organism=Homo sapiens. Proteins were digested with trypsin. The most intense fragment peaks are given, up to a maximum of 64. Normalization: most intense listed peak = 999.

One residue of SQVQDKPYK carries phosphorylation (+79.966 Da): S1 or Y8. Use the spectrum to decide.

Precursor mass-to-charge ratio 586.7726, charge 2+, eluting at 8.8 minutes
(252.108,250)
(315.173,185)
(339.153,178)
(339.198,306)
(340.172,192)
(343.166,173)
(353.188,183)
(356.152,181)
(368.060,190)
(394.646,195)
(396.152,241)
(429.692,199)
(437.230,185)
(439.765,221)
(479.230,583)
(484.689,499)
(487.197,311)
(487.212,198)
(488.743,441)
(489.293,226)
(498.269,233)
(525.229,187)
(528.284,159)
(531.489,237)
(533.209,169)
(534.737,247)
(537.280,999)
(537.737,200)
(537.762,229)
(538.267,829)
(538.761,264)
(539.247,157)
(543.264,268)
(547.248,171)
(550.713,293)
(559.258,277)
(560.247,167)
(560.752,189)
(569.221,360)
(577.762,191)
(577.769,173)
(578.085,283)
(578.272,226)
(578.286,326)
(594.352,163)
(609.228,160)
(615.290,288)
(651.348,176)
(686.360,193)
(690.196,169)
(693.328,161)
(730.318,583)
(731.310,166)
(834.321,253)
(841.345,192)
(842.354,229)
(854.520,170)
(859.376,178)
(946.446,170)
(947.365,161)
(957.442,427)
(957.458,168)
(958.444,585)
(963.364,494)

Site assignment: Y8 (SQVQDKPY[Phospho]K). The site that agrees with y7^2 at 479.230, y5 at 730.318 and y7 at 957.442 is Y8 and not S1.

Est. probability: 99%
Peak annotations:
487.197  y3
615.290  y4
730.318  y5
429.692  y6^2
957.442  y7
479.230  y7^2
543.264  y8^2
315.173  b3
686.360  b6
841.345  y6-NH3
534.737  y8-NH3^2
577.769  p-H2O^2
578.272  p-H2O^2 isotope